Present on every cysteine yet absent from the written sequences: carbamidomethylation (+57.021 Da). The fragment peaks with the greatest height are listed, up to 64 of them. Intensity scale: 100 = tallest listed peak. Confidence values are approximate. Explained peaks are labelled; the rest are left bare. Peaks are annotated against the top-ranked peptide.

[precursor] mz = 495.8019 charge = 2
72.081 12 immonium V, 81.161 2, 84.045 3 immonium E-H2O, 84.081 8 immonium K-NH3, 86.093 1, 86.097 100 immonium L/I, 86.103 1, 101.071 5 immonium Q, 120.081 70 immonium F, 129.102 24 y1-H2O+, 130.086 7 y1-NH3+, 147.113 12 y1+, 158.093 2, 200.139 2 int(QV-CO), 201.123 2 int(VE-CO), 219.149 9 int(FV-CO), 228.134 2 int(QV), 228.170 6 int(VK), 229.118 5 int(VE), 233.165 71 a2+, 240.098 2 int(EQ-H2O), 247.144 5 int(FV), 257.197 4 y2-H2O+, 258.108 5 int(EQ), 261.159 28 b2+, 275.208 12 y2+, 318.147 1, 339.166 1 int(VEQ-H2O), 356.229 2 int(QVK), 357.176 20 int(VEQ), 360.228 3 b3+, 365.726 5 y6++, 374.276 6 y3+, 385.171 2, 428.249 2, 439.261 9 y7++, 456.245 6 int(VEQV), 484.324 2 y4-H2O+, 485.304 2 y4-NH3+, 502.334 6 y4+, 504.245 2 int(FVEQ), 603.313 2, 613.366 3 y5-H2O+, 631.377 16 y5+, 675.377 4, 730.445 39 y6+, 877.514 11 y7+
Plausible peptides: {"LFVEQVKK": "99%"}
Modified residues: none | Bond coverage: 7 of 7 | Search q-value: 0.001 | Protein: Large ribosomal subunit protein uL10 (rplJ, B5Y932) | Organism: Coprothermobacter proteolyticus | Order not shown by the fragments: none

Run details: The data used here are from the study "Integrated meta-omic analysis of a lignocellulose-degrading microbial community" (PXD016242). Digested with trypsin. Instrument and fragmentation method: Q Exactive, HCD.